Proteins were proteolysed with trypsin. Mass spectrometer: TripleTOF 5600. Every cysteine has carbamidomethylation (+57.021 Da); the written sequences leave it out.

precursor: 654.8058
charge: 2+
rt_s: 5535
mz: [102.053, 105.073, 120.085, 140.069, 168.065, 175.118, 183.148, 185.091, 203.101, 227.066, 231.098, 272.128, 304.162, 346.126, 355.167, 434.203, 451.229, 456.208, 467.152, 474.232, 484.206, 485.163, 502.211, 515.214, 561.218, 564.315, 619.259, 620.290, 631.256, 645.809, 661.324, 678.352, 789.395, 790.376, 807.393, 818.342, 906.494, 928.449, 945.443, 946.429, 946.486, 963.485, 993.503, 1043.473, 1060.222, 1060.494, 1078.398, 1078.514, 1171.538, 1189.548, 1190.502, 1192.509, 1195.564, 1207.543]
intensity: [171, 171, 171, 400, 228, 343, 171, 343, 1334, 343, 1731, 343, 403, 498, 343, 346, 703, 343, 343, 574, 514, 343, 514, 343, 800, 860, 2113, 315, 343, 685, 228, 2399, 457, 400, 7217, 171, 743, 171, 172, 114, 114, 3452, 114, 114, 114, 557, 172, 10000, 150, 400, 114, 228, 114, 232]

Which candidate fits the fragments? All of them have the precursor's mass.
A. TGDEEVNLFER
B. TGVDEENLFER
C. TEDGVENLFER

C, that is, TEDGVENLFER. Matched ions (b and y): 7 for A, 9 for B and 13 for C.

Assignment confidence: near certain
Annotation:
175.118 → y1
203.101 → a2
231.098 → b2
304.162 → y2
346.126 → b3
434.203 → y3-NH3
451.229 → y3
484.206 → b5-H2O
502.211 → b5
564.315 → y4
631.256 → b6
645.809 → prec-H2O^2+
661.324 → y5-NH3
678.352 → y5
789.395 → y6-H2O
790.376 → y6-NH3
807.393 → y6
963.485 → y8
1060.494 → y9-H2O
1078.514 → y9
1189.548 → y10-H2O
1207.543 → y10